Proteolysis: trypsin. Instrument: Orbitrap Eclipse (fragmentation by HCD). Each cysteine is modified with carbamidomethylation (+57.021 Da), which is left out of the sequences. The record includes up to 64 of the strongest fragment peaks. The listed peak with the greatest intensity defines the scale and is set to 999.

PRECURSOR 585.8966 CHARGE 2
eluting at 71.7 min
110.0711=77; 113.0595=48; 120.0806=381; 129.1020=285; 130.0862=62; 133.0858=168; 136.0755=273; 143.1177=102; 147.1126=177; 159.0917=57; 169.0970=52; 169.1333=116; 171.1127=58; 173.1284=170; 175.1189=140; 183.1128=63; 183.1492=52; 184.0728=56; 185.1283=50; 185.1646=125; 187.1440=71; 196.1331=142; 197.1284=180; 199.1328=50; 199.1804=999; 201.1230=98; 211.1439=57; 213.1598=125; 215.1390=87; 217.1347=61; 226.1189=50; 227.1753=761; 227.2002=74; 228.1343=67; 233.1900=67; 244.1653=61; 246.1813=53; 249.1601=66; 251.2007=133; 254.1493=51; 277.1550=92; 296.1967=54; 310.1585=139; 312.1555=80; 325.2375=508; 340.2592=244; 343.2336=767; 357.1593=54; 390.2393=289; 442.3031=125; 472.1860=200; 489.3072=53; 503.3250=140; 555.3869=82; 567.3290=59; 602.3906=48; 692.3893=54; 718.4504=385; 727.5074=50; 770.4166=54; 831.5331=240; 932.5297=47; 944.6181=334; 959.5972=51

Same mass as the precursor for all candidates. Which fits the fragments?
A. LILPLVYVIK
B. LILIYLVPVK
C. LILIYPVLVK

LILIYLVPVK (B). Matched b and y fragment ions: 5 for A, 10 for B and 8 for C.

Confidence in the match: very high
Labelled peaks: 129.1020 y1-H2O, 130.0862 y1-NH3, 136.0755 imm Y, 147.1126 y1, 169.1333 int. VP-CO, 185.1646 int. LV-CO, 197.1284 int. VP, 199.1804 a2, 213.1598 int. LV, 227.1753 b2, 246.1813 y2, 249.1601 int. IY-CO, 277.1550 int. IY, 296.1967 int. VPV, 340.2592 b3, 343.2336 y3, 390.2393 int. LIY, 442.3031 y4, 489.3072 int. IYLV, 503.3250 int. ILIY, 555.3869 y5, 718.4504 y6, 831.5331 y7, 944.6181 y8